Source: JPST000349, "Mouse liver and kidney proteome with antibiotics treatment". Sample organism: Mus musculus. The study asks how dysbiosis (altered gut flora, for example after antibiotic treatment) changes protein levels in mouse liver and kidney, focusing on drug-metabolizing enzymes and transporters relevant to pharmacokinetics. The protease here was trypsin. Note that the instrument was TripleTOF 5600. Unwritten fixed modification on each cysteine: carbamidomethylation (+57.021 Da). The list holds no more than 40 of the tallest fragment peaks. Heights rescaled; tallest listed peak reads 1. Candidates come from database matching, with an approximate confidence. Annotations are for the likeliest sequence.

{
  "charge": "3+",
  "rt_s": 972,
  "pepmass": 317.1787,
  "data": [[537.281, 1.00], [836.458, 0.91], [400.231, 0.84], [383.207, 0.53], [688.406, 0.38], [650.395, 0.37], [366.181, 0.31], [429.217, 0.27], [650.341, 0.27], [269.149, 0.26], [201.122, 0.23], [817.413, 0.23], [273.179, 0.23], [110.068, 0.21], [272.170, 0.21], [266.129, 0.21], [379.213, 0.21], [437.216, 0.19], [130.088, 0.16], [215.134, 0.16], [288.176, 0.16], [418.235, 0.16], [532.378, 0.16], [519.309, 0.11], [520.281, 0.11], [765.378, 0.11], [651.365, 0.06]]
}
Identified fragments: imm(H) = 110.068, y4++ = 269.149, y2 = 272.170, y6++ = 383.207, y3 = 400.231, internal-ADLH = 437.216, y4 = 537.281
Top candidate: IADLHQPR (98%)
Molecular formula: C41H68N14O12
Precursor mass error: +0.2 ppm
Intensity explained: 40%
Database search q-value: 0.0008
Species: Mus musculus
Order taken from the database: I1-A2, D3-L4, P7-R8